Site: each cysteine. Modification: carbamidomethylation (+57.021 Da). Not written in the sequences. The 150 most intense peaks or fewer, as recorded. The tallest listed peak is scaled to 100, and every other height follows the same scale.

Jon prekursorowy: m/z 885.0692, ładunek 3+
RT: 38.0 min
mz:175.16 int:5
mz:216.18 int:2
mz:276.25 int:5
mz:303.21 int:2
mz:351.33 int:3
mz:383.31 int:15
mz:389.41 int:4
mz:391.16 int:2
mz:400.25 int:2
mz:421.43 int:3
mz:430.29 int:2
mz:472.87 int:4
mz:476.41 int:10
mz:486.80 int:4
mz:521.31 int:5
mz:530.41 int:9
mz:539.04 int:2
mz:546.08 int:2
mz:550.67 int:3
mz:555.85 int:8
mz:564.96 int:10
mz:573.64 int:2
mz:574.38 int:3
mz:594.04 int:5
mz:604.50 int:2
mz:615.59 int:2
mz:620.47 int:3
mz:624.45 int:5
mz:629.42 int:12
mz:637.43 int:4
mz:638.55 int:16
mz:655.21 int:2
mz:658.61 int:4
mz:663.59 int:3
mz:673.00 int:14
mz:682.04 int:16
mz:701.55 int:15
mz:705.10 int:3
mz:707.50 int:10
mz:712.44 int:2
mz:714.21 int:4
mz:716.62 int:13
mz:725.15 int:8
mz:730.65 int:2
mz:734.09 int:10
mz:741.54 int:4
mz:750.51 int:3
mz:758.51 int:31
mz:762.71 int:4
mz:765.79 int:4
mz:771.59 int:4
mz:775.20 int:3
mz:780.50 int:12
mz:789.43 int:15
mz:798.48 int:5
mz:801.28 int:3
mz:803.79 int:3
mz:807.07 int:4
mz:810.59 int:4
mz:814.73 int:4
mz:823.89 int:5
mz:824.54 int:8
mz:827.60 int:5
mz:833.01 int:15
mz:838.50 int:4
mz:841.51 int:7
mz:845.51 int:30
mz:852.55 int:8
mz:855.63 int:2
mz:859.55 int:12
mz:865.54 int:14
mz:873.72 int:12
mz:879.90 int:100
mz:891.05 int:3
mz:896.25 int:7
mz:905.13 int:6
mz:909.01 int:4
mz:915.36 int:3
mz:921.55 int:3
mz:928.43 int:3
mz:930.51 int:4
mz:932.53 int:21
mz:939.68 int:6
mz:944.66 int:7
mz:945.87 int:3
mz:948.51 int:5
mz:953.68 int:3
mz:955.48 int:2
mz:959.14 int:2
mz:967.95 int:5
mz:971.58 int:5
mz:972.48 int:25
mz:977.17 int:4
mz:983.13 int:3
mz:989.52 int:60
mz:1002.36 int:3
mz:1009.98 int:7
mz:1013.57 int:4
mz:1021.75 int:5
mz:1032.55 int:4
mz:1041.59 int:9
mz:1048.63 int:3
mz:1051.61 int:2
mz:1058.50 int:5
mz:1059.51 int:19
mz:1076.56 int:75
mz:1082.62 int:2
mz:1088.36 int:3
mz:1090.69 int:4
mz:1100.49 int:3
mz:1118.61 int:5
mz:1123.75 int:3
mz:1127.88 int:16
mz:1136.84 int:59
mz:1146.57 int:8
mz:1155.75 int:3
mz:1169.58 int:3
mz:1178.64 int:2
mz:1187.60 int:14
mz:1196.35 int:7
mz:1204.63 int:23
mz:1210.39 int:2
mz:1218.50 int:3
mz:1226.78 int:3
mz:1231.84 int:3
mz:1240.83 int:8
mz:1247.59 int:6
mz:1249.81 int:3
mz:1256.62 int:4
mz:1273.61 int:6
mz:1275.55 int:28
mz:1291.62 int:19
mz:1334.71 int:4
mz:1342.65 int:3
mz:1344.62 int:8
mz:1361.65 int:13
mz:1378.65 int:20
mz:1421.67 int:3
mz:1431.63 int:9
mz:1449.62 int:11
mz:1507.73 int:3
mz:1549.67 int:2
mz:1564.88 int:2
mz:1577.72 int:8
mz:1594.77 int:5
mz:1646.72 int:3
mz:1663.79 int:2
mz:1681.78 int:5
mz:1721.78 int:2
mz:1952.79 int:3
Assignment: MMHRDSTLSSESSQSGSSGPQSLTR (very strong, 99%)
Modifications: none | Formula: C103H173N35O43S2 | Monoisotopic mass: 2652.1868 Da | Mass error: -0.4 ppm | Intensity explained: 50% | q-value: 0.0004 | Species: Pogona vitticeps | Measured neutral mass: 2652.186 Da | Stretches of unproven order: M1-H3, R4-L8
Identified fragments: y1 (175.16), y2 (276.25), y3 (389.41), b3 (400.25), y4 (476.41), b9^2+ (530.41), b10-18^2+ (564.96), y5 (604.50), b11-18^2+ (629.42), b11^2+ (638.55), b12-18^2+ (673.00), b12^2+ (682.04), y6 (701.55), b13-18^2+ (716.62), y7 (758.51), b14-18^2+ (780.50), b15^2+ (833.01), y8 (845.51), b16-18^2+ (852.55), y9 (932.53), b8-17 (955.48), b8 (972.48), y10 (989.52), b9-18 (1041.59), b9 (1059.51), y11 (1076.56), y22^2+ (1127.88), b10 (1146.57), y12 (1204.63), b11 (1275.55), y13 (1291.62), b12-18 (1344.62), y14-17 (1361.65), y14 (1378.65), b13-18 (1431.63), b13 (1449.62), y15 (1507.73), b14 (1577.72), y16 (1594.77), b15-18 (1646.72), y17-18 (1663.79), y17 (1681.78), b16 (1721.78), b19 (1952.79)

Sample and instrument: Species of origin: Pogona vitticeps. The study profiles transcriptome and proteome changes across the hibernation season in a reptile, the central bearded dragon. Brain, heart and skeletal muscle were taken from three male animals per time point; proteomics compared late hibernation with 2 months post-arousal using label-free quantification. The protein sample was treated with trypsin for digestion. Data acquired on Orbitrap Fusion Lumos. Fragment m/z values are accurate only to about 0.5.